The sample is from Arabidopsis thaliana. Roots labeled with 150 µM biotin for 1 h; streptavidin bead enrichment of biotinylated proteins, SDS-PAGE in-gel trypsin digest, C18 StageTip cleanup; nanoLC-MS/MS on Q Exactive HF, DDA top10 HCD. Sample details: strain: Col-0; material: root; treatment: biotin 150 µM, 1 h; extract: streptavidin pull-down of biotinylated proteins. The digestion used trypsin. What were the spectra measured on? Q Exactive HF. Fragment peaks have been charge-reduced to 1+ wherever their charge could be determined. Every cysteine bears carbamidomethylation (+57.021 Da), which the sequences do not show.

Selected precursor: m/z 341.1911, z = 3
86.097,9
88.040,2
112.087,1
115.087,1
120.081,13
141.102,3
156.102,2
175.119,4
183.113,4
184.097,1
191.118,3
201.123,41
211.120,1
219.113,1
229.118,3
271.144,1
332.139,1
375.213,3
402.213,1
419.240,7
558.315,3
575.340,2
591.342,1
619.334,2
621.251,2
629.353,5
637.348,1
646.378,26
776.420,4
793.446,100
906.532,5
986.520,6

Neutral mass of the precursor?
That works out to 1020.551 Da: (m/z − 1.00728) × 3.

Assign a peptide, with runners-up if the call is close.
- DLFARPFR, 99%

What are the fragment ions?
86.097 is imm. L/I | 88.040 is a1 | 112.087 is imm. R-NH3 | 120.081 is imm. F | 175.119 is y1 | 191.118 is internal FA-CO | 201.123 is a2 | 219.113 is internal FA | 229.118 is b2 | 375.213 is internal FAR | 402.213 is y3-NH3 | 419.240 is y3 | 558.315 is y4-NH3 | 575.340 is y4 | 629.353 is y5-NH3 | 646.378 is y5 | 776.420 is y6-NH3 | 793.446 is y6 | 906.532 is y7

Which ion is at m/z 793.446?
The ion at m/z 793.446 is y6, corresponding to the last 6 residues (FARPFR), charge 1+.

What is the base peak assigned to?
At m/z 793.446: y6, corresponding to the last 6 residues (FARPFR), charge 1+.

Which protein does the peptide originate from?
Large ribosomal subunit protein eL21z/eL21y (RPL21A, Q43291), residues 13 to 20 (shared; other genes: 5).

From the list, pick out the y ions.
y1, y3, y4, y5, y6 and y7.